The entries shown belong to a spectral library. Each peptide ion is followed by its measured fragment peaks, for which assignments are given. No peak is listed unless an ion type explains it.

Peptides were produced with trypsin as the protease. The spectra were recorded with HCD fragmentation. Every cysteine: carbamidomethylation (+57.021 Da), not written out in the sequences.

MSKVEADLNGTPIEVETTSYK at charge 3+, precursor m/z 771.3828
147.112[51] y1
183.149[417] internal PI-CO
211.144[155] internal PI
228.134[114] internal LN
229.118[99] internal VE
310.175[95] y2
340.186[240] internal PIE
397.208[100] y3
439.258[54] internal PIEV
446.241[51] b4
523.256[115] b10^2
575.285[102] b5
583.800[339] y10^2
599.307[241] y5
728.345[275] y6
761.350[180] b7
827.412[382] y7
874.437[150] b8
938.453[52] y8-H2O
956.455[603] y8
1069.544[213] y9
1146.545[53] b11
1166.597[999] y10
Match confidence: firm

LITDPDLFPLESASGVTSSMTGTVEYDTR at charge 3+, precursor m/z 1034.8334
175.119[120] y1
183.149[95] internal PL-CO
199.181[391] a2
211.144[102] internal PL
213.087[172] internal DP
227.175[266] b2
276.167[999] y2
326.172[187] internal PDL
340.187[261] internal PLE
391.195[105] y3
443.251[145] b4
473.238[182] internal PDLF
554.258[269] y4
655.332[126] b6
683.297[459] y5
768.414[335] b7
782.365[234] y6
883.418[231] y7
897.471[112] b8-H2O
915.483[669] b8
940.437[879] y8
1023.477[89] y9-H2O
1041.485[924] y9
1086.005[88] y21-NH3^2
1172.529[409] y10
1259.554[425] y11
1346.589[406] y12
1429.642[101] y13-H2O
1447.642[579] y13
1690.764[124] y16
Match confidence: firm

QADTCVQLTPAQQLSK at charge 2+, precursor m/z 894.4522
200.103[120] b2
234.145[90] y2
315.130[97] b3
347.229[68] y3
399.153[329] b4-NH3
475.290[219] y4
559.187[99] b5-NH3
576.207[79] b5
675.269[90] b6
771.437[999] y7
803.344[69] b7
872.480[430] y8
985.567[198] y9
1000.440[68] b9-NH3
1096.604[282] y10-NH3
1113.625[278] y10
1212.692[288] y11
Match confidence: firm